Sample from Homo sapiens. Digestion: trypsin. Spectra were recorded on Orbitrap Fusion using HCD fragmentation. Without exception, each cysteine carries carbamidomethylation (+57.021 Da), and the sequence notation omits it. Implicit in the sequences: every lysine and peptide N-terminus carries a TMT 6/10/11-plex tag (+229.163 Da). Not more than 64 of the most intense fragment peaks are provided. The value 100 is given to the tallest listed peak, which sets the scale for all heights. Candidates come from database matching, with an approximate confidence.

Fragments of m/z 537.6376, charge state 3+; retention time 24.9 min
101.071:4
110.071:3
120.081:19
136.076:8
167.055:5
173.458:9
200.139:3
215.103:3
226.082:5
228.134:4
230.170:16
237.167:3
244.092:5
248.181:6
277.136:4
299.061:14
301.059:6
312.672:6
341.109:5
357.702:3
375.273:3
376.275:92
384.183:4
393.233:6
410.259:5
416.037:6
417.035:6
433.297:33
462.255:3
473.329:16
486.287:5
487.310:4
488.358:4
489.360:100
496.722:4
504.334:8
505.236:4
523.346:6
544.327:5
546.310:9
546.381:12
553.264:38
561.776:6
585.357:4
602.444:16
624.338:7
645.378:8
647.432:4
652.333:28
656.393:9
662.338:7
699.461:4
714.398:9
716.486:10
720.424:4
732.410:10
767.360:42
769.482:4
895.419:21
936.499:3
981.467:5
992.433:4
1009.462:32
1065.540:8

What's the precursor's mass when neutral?
It is 1609.891 Da, since (m/z − 1.00728) × 3 gives that value.

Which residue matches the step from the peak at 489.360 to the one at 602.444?
Between the peaks lies a gap of 113.084, matching leucine or isoleucine (L/I), for which the residue mass is 113.084.

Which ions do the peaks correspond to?
y2 489.360, y1 376.275, b4 767.360, b2 553.264, b6 1009.462, b3 652.333, b5 895.419, tag ion 230.170, y3 602.444, y4 716.486, imm(Y) 136.076, a3 624.338, b1 393.233, a6 981.467, int DQ 244.092, b6-NH3 992.433, imm(Q) 101.071, int NL 228.134, y4-NH3 699.461, int VD 215.103, int NL-CO 200.139

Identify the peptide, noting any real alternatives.
YCVDQNLLK (99%)

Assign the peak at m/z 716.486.
Peak at m/z 716.486, assigned y4: the last 4 residues (NLLK), charge 1+.